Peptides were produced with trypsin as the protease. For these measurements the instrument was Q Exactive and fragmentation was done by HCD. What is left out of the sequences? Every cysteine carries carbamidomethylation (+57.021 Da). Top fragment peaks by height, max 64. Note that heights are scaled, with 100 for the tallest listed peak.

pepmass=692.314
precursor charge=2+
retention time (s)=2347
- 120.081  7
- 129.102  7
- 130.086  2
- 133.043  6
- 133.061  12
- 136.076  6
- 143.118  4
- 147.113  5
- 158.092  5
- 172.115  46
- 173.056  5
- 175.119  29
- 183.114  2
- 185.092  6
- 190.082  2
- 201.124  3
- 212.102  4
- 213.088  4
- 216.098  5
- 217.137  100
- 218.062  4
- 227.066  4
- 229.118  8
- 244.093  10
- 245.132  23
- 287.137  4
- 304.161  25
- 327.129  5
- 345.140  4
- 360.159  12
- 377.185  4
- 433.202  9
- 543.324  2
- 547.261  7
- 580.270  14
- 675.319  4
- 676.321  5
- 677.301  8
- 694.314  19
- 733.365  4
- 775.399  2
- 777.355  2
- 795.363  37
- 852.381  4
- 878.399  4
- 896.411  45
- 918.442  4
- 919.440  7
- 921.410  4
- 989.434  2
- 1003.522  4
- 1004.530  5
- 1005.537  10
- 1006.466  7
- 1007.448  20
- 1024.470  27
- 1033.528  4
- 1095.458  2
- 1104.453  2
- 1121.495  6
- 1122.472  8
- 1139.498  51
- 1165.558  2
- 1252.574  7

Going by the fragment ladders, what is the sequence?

Precursor m/z 692.314 at 2+ works out to 1382.613 Da neutral mass.

The y ladder begins at 19.018 (water plus a proton) and is read from the C-terminus:
y1 175.119: +156.101 = R
y2 304.161: +129.042 = E
y3 433.202: +129.041 = E
y4 580.270: +147.068 = F
y5 694.314: +114.044 = N
y6 795.363: +101.049 = T
y7 896.411: +101.048 = T
y8 1024.470: +128.059 = Q
y9 1139.498: +115.028 = D
y10 1252.574: +113.076 = L/I
What is left from the last y ion to MH+: 131.05 = M

b fragments, read from the N-terminus, starting with one proton (1.007):
b2 245.132: +244.125 = a gap consistent with F + P, or L/I + M
b3 360.159: +115.027 = D

The match is MLDQTTNFEER (calculated mass 1382.614 Da). The mass differences alone cannot distinguish L from I.

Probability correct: 99%
Fragment ions:
  175.119 y1
  304.161 y2
  433.202 y3
  580.270 y4
  694.314 y5
  795.363 y6
  896.411 y7
  1024.470 y8
  1139.498 y9
  1252.574 y10
  245.132 b2
  360.159 b3
  158.092 y1-NH3
  287.137 y2-NH3
  777.355 y6-H2O
  878.399 y7-H2O
  1006.466 y8-H2O
  1007.448 y8-NH3
  1121.495 y9-H2O
  1122.472 y9-NH3
  217.137 a2
  201.124 LD-CO internal
  216.098 TN internal
  229.118 LD internal
  244.093 DQ internal
  327.129 DQT-H2O internal
  345.140 DQT internal
  120.081 immonium F